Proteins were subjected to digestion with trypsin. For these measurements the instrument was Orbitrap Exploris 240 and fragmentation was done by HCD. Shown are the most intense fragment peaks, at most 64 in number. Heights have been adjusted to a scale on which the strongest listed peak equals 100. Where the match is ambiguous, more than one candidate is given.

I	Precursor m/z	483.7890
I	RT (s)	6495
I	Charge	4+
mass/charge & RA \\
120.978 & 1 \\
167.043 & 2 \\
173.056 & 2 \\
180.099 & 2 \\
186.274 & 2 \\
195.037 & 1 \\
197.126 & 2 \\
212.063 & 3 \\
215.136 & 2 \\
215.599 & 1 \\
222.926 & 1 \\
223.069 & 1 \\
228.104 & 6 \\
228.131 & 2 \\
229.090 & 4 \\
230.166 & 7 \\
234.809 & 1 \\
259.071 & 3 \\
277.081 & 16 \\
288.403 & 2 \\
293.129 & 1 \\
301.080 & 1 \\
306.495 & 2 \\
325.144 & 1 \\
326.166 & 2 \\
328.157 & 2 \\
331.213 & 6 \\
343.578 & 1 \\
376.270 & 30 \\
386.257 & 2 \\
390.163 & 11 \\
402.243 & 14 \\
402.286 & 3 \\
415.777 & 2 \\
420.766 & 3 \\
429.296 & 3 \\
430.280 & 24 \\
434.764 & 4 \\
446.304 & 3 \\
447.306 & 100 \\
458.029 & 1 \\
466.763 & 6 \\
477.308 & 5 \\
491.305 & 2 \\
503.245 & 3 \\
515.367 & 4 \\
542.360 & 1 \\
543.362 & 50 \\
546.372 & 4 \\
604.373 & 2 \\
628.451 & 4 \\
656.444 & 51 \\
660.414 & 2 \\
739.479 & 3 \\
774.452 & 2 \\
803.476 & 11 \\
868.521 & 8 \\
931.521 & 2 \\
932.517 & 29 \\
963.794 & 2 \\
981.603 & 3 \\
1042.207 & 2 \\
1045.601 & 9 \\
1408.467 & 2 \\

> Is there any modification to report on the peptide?
Yes, list a TMT 6/10/11-plex tag on the N-terminus, oxidation on M5 and a TMT 6/10/11-plex tag on K13.

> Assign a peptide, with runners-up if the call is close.
#1 (+229.16)-TVLIM(+15.99)ELINNVAK(+229.16) [almost certain, 99%]

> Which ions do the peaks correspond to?
int(IN) 228.131; int(NN) 229.090; intact tag 230.166; int(M(+15.99)E-H2O) 259.071; int(M(+15.99)E) 277.081; int(NNV) 328.157; b1 331.213; y1 376.270; int(IM(+15.99)E) 390.163; a2 402.286; y2-H2O 429.296; b2 430.280; y2 447.306; int(LIM(+15.99)E) 503.245; a3 515.367; b3 543.362; y3 546.372; a4 628.451; b4 656.444; y4 660.414; b5-CH4SO 739.479; y5 774.452; b5 803.476; b6-CH4SO 868.521; b6 932.517; b7-CH4SO 981.603; b7 1045.601

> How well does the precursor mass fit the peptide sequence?
Error -13.5 ppm vs. calculated m/z 483.7956.

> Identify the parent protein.
ATP synthase F(1) complex catalytic subunit beta, mitochondrial (Atp5f1b, P56480), residues 213 to 225.